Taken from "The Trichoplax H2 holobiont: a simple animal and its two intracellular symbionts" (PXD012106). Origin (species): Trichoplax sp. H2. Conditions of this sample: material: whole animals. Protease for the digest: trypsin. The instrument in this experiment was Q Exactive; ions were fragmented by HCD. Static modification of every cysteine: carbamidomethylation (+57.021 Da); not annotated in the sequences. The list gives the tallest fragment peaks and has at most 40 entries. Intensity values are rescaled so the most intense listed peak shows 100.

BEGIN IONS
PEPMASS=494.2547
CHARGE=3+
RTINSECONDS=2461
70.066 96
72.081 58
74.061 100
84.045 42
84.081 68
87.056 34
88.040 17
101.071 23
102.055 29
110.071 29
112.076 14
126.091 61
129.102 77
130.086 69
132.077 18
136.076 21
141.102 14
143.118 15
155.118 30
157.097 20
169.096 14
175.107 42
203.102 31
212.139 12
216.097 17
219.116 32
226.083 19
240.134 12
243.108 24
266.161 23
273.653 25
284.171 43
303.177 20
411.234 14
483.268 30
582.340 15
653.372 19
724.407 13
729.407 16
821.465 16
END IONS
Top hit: TTNQNTPAAVAQHK - near certain
Calculated monoisotopic mass: 1479.7430 Da
Error: -0.5 ppm
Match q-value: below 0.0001
Protein: Arf-GAP domain-containing protein (TRIADDRAFT_58066, B3S2L3)
Protein positions: 139-152
Peaks accounted for: [(74.061, "y1++"), (70.066, "Imm-P"), (129.102, "y1-H2O"), (130.086, "y1-NH3"), (84.081, "Imm-K-NH3"), (72.081, "Imm-V"), (284.171, "y2"), (84.045, "Imm-Q-NH3"), (175.107, "a2"), (87.056, "Imm-N"), (203.102, "b2"), (483.268, "y4"), (110.071, "Imm-H"), (243.108, "int NQ"), (266.161, "y2-H2O"), (101.071, "Imm-Q"), (653.372, "y6"), (216.097, "int TN"), (821.465, "y8"), (582.340, "y5"), (141.102, "int PA-CO"), (411.234, "y8++"), (169.096, "int PA"), (724.407, "y7"), (240.134, "int PAA")]